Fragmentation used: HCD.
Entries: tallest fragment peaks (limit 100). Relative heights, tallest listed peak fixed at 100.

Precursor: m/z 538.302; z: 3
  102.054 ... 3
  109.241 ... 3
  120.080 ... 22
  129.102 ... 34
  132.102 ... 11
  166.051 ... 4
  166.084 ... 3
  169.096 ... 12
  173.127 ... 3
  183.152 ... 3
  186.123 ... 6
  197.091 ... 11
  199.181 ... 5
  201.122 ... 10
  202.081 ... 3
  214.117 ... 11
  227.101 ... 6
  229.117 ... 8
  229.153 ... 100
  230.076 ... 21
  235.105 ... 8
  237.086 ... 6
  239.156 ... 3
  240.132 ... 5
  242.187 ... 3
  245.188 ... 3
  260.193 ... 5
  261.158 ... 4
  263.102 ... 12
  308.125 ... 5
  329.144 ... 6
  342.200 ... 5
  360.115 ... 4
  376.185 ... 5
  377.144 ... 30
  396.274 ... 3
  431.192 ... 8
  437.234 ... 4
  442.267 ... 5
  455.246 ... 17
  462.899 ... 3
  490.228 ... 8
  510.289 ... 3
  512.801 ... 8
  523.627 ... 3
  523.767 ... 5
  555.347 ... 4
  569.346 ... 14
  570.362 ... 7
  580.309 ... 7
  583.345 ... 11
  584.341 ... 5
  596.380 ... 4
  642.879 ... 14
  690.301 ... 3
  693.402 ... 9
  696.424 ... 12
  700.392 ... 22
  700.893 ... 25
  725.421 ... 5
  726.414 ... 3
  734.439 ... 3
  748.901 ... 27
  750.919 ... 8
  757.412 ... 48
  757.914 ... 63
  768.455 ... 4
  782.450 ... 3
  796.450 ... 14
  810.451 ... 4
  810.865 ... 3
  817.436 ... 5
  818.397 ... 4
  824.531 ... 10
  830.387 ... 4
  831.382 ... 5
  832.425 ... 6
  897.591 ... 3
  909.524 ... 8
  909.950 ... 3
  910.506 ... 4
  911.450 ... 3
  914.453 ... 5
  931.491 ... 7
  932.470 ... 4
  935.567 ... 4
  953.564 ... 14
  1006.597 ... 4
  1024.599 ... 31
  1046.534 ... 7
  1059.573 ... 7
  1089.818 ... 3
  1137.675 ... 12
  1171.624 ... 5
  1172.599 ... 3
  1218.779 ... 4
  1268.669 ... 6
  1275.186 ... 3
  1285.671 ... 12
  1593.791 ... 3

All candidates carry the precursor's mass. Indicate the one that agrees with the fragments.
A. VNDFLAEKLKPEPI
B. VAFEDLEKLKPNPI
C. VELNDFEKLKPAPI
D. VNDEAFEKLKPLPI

Answer: A (VNDFLAEKLKPEPI). Matched fragment ions of the b and y series: 16 for A, 4 for B, 5 for C and 9 for D.

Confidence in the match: confident, 99%
Fragment assignments: y2 = 229.153; y13++ isotope = 757.914; y13++ = 757.412; y9 = 1024.599; int. NDF = 377.144; y13-NH3++ = 748.901; y12++ isotope = 700.893; immonium F = 120.080; y12++ = 700.392; int. ND = 230.076; y4 = 455.246; y8 = 953.564; y10++ = 569.346; y11++ = 642.879; int. DF = 263.102; y6 = 696.424; y10 = 1137.675; b2 = 214.117; y5 = 583.345; y1 = 132.102; b2-NH3 = 197.091; y7 = 824.531; int. NDFL = 490.228; int. DF-CO = 235.105; y9++ = 512.801; b3 = 329.144; int. PE = 227.101; a2 = 186.123; int. DFL = 376.185; int. LAEK = 442.267; y4-H2O = 437.234; y9-H2O = 1006.597; int. FL = 261.158; int. ND-CO = 202.081; immonium E = 102.054; int. KL = 242.187